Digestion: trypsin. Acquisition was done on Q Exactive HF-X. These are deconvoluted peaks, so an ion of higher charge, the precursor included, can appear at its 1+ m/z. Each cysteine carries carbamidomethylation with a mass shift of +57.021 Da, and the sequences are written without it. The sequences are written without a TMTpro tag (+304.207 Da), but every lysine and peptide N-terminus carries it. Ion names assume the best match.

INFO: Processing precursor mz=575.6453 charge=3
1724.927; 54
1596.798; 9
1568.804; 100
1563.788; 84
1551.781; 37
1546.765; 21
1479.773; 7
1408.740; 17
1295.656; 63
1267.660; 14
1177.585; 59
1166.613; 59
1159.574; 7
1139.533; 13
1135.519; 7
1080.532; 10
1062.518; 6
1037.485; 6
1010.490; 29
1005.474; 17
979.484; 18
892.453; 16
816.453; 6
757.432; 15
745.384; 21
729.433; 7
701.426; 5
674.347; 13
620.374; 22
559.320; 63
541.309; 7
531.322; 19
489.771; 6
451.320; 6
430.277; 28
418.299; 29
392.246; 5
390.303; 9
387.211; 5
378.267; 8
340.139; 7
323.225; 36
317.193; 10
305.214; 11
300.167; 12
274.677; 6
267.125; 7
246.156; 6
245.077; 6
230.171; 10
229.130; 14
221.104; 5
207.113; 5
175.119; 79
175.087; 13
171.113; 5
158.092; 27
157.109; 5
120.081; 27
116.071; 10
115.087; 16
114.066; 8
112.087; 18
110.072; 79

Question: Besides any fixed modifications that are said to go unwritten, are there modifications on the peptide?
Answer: The answer is no.

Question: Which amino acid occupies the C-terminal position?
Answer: Arginine [R].

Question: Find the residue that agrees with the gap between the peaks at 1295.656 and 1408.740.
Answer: Peak-to-peak difference 113.084; matches leucine or isoleucine (L/I), residue mass 113.084.

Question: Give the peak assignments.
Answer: y1 = 175.119 | y2 = 246.156 | y3 = 317.193 | y4 = 430.277 | y5 = 559.320 | y6 = 674.347 | y7 = 745.384 | y8 = 892.453 | y9 = 979.484 | y10 = 1080.532 | y11 = 1177.585 | b1 = 392.246 | b2(2+) = 274.677 | b8 = 1166.613 | b9 = 1295.656 | b10 = 1408.740 | b11 = 1479.773 | y1-H2O = 157.109 | y1-NH3 = 158.092 | y2-NH3 = 229.130 | y3-NH3 = 300.167 | y5-H2O = 541.309 | y10-H2O = 1062.518 | y11-H2O = 1159.574 | b2-NH3 = 531.322 | b5-NH3 = 816.453 | a9 = 1267.660 | prec = 1724.927 | internal-DE = 245.077 | imm. R-NH3 = 112.087 | imm. F = 120.081 | whole tag = 305.214

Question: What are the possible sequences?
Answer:
1. SRPTSFADELAAR [99%]

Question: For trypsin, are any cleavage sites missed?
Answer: It has none.

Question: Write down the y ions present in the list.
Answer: y1, y2, y3, y4, y5, y6, y7, y8, y9, y10 and y11.

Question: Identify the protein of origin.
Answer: WASH complex subunit 2A (WASHC2A, Q641Q2), residues 284 to 296; number of other genes with the same peptide: 1.

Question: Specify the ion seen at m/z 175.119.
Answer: The annotation at m/z 175.119 is y1, which stands for the last residue (R), charge 1+.